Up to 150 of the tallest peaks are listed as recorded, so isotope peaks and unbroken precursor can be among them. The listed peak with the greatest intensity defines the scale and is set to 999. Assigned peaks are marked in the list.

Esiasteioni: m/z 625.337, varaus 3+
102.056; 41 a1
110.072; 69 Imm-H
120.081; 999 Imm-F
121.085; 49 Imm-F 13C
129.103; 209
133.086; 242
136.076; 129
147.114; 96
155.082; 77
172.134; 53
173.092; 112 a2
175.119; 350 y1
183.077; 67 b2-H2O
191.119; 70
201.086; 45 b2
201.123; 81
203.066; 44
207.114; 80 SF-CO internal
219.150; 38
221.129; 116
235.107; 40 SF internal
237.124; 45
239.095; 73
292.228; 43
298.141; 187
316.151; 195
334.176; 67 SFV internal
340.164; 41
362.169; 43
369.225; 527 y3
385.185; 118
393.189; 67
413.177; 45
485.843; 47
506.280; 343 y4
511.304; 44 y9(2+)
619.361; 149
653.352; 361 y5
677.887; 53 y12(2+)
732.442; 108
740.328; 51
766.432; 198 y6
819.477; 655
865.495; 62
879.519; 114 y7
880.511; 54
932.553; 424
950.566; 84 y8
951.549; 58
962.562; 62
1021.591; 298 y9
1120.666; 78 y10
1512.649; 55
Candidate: EATFASFVAALLFHPPR
Match probability: 0.99
Formula: C90H132N22O22
Explained intensity: 52%
Cleavages seen: 11 of 16
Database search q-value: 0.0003
Measured neutral mass: 1872.989 Da

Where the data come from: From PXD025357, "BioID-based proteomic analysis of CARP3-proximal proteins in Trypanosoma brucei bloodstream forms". Sample organism: Trypanosoma brucei. Experimental condition: material: cells; time: bloodstream form. The sample was digested using trypsin. Spectrometer: Q Exactive. Note that fragments of known charge are reported as if singly charged.